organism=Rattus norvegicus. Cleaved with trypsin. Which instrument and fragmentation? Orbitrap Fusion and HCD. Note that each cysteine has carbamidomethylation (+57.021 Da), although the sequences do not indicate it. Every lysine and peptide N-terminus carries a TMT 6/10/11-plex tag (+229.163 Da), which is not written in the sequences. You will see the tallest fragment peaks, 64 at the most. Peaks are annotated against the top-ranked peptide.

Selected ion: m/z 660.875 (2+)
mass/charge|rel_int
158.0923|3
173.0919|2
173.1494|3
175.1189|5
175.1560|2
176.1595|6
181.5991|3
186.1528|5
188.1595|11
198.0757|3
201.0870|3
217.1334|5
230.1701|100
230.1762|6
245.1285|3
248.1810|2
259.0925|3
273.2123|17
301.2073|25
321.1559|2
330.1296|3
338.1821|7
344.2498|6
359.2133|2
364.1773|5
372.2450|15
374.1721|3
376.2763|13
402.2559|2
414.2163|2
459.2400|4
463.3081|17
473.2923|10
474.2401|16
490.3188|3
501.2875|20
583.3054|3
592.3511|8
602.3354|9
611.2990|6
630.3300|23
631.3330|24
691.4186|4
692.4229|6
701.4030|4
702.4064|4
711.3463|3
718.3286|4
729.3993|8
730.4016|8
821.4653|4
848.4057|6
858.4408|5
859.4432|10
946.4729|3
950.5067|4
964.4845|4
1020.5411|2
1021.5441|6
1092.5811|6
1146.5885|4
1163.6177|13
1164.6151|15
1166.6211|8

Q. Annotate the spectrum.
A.
376.2763 y1 +K
463.3081 y2 +S
592.3511 y3 +E
691.4186 y4 +V
1020.5411 y7 +AEE
301.2073 b1 +A
372.2450 b2 +A
501.2875 b3 +E
630.3300 b4 +E
729.3993 b5 +V
858.4408 b6 +E
273.2123 a1
344.2498 a2
473.2923 a3
602.3354 a4
701.4030 a5
330.1296 int(AEE)
230.1701 intact tag

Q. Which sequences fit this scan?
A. AAEEVESK 99%

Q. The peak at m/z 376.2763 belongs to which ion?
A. mz=376.2763; ion=y1; description=the last residue (K), charge 1+